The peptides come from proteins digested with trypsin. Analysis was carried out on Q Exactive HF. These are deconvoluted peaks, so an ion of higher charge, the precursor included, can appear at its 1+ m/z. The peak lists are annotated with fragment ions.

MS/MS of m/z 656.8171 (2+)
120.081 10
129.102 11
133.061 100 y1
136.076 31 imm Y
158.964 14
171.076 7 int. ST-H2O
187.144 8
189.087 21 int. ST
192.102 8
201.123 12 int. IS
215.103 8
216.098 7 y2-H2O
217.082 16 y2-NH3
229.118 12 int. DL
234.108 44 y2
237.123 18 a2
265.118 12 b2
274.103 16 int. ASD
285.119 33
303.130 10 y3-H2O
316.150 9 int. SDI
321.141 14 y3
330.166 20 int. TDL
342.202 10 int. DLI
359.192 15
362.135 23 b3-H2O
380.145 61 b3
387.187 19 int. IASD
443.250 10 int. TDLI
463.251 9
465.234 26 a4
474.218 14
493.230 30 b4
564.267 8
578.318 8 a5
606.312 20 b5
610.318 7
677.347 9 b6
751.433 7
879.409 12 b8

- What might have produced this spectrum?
  YTDLIASDISTN (prob. 0.99)

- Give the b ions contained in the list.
  b2, b3, b4, b5, b6 and b8.